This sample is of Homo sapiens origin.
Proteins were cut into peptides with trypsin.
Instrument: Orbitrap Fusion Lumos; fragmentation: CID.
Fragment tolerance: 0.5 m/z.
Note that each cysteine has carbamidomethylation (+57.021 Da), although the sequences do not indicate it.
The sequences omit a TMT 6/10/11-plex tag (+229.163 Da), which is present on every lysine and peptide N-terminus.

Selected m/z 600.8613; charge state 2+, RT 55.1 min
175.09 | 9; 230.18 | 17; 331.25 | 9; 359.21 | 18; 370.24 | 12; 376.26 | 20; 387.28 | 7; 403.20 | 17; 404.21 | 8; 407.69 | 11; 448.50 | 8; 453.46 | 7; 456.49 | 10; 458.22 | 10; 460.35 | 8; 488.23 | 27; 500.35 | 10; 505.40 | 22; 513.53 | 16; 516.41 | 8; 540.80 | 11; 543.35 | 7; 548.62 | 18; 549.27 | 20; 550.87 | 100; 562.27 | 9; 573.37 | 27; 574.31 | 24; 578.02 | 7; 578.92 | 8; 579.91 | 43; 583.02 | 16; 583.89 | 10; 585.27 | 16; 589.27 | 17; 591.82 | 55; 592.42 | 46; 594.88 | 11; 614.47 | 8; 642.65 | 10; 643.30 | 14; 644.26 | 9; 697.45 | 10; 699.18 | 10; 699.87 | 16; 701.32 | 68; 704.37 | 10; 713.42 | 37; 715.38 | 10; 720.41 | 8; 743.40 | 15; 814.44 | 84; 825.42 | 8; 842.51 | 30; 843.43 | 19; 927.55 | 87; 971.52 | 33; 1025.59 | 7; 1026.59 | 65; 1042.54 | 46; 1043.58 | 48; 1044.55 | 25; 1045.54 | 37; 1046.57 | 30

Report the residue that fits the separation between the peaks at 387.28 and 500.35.
That is a gap of 113.07, so it matches leucine or isoleucine (L/I) (residue mass 113.08).

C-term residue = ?
Arginine [R].

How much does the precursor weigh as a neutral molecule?
1199.708 Da, calculated as (m/z − 1.00728) × 2.

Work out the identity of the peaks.
- 175.09: y1
- 387.28: y3
- 500.35: y4
- 713.42: y6
- 842.51: y7
- 359.21: b1
- 488.23: b2
- 701.32: b4
- 814.44: b5
- 927.55: b6
- 1026.59: b7
- 370.24: y3-NH3
- 825.42: y7-NH3
- 585.27: b3-NH3
- 331.25: a1
- 460.35: a2
- 591.82: precursor-H2O^2
- 843.43: y7 isotope

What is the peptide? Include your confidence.
EENVILVR (0.98)

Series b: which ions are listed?
b1, b2, b4, b5, b6 and b7.